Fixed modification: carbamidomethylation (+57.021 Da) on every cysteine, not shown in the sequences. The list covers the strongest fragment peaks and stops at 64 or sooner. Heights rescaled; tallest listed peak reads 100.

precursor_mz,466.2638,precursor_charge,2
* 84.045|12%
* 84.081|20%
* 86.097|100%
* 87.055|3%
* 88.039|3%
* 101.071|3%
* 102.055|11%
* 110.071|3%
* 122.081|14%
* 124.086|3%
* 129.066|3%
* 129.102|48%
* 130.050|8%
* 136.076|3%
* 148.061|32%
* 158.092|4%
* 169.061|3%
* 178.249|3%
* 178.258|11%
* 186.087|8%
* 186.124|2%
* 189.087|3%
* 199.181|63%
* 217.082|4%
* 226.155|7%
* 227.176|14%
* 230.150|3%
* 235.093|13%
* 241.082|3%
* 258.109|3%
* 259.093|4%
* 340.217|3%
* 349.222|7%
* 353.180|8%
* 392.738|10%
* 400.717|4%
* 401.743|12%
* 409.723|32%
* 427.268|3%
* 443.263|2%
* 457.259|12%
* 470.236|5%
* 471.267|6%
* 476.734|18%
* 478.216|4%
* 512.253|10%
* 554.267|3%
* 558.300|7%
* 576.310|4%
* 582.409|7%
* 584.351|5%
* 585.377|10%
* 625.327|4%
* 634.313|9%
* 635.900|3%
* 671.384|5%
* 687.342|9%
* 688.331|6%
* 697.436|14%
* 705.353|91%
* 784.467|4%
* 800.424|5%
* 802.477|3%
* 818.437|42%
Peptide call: LLARKDSE [99%]
Modified residues: none
Molecular formula: C39H70N12O14
Intensity explained: 71%
Cleavages seen: 7 of 7
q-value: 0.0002
Protein match: Stress-70 protein, mitochondrial (HSPA9, P38646)
Location: 621-628
Observed mass: 930.513 Da
Stretches of unproven order: none
Peaks accounted for: 148.061 [y1], 235.093 [y2], 478.216 [y4], 634.313 [y5], 705.353 [y6], 353.180 [y6++], 818.437 [y7], 409.723 [y7++], 227.176 [b2], 582.409 [b5], 697.436 [b6], 349.222 [b6++], 784.467 [b7], 392.738 [b7++], 130.050 [y1-H2O], 217.082 [y2-H2O], 687.342 [y6-H2O], 688.331 [y6-NH3], 800.424 [y7-H2O], 400.717 [y7-H2O++], 340.217 [b6-H2O++], 199.181 [a2], 457.259 [precursor-H2O++], 471.267 [int(ARKD)], 84.045 [imm. E-H2O], 84.081 [imm. K-NH3], 86.097 [imm. L/I], 88.039 [imm. D], 102.055 [imm. E]

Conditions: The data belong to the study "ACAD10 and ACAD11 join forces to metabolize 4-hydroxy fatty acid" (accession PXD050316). This one is from Homo sapiens. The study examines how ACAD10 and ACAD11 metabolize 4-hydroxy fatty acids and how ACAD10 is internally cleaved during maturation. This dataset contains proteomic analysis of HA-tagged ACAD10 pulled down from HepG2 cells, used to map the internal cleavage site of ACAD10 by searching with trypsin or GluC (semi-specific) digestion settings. The sample: material: cell lysate affinity pull-down; extract: anti-HA pull-down. The proteins had been digested by Glu-C. Spectra were acquired by HCD fragmentation; the instrument was Orbitrap Fusion Lumos.